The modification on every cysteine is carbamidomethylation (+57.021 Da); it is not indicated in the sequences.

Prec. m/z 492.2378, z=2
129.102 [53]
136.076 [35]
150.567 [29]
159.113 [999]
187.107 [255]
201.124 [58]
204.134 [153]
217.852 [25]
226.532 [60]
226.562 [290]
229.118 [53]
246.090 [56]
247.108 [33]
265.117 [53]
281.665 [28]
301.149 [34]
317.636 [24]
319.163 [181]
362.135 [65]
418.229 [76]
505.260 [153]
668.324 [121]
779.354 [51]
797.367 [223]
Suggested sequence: SVEYSVDGK
Certainty: secure
Chemical formula: C42H66N10O17
Precursor mass error: +0.3 ppm
Share of listed intensity explained: 79%
Bond coverage: 6 of 8
Observed mass: 982.461 Da
Stretches of unproven order: S1-V2, G8-K9
Identified fragments: 204.134 y2; 319.163 y3; 418.229 y4; 505.260 y5; 668.324 y6; 797.367 y7; 187.107 b2; 129.102 y1-H2O; 301.149 y3-H2O; 779.354 y7-H2O; 159.113 a2; 201.124 int(VE-CO); 229.118 int(VE); 136.076 imm. Y

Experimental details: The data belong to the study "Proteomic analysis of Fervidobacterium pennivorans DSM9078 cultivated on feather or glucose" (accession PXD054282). The origin of the sample is Fervidobacterium pennivorans DSM 9078. Conditions of this sample: strain: DSM 9078; genome: CP003260. Digestion protease: trypsin. Data acquired on Orbitrap Exploris 480.